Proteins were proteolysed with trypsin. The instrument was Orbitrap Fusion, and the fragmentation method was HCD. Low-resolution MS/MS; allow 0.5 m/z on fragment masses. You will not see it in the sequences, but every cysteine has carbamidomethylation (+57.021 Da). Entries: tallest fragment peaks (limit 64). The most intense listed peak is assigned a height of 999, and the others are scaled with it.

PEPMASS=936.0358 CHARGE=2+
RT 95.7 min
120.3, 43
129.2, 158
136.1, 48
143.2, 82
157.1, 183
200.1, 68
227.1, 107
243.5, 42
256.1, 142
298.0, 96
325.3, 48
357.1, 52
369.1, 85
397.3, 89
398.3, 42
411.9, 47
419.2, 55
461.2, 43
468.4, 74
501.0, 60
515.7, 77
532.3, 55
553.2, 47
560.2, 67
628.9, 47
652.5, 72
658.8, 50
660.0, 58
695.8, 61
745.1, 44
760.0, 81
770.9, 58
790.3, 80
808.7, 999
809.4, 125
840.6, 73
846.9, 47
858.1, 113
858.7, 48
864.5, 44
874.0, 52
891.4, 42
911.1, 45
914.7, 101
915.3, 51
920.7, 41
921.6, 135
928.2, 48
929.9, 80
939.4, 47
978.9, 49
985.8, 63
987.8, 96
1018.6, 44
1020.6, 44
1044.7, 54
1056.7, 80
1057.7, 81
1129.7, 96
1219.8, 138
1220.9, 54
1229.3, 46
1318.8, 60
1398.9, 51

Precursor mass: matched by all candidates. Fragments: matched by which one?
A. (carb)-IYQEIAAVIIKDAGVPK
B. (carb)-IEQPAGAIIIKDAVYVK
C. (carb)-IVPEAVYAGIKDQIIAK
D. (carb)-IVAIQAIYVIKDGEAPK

C = (carb)-IVPEAVYAGIKDQIIAK. Series b and y, matched ions: 3 for A, 3 for B, 15 for C and 8 for D.

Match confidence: very likely
Annotated peaks:
a1 or y1-H2O	129.2
immonium Y	136.1
b1	157.1
y2-H2O	200.1
b2	256.1
a3	325.3
b5	553.2
b6	652.5
y12^2	660.0
y14^2	760.0
y15^2	808.7
y16^2	858.1
y11	1219.8
y11 isotope	1220.9
y12	1318.8